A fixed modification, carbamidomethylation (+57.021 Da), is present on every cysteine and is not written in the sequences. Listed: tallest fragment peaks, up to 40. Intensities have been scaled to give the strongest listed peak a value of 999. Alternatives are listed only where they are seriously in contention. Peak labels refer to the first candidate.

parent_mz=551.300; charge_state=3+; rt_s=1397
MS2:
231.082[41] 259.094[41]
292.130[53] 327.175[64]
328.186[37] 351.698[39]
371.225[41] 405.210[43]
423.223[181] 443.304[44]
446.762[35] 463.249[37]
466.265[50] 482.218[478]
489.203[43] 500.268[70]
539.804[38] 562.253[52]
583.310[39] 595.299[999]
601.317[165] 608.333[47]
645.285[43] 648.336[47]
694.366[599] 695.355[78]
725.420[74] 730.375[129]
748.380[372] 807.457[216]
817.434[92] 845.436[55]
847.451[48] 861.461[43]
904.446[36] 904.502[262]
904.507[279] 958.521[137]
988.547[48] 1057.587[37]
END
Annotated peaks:
371.225 → b3
423.223 → b7++
482.218 → y3
500.268 → b4
595.299 → y4
694.366 → y5
730.375 → b6-H2O
748.380 → b6
807.457 → y6
845.436 → b7
904.507 → y7
958.521 → b8
1057.587 → b9
Top candidate: LKEEFTPLVLFCR
Probability: 90%
Other contenders: LKEETFPLVLFCR - 5%
The peaks leave doubt about the order of one residue pair.
Mods: only the fixed ones
Chemical formula: C77H122N18O20S
Calculated mass: 1650.8803 Da
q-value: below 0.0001
Source protein: 4-hydroxy-3-methylbut-2-en-1-yl diphosphate synthase (flavodoxin) (ispG, B2UKT9)
Taxon: Akkermansia muciniphila
Neutral mass: 1650.878 Da

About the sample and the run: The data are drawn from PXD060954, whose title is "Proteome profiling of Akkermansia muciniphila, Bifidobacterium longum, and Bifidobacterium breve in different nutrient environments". The sample was taken from Akkermansia muciniphila ATCC BAA-835. Experimental condition: strain: ATCC BAA-835; treatment: monoculture; medium: BHI base medium; material: cell pellet; time: 24 h. Digestion protease: trypsin. Measured on timsTOF Pro.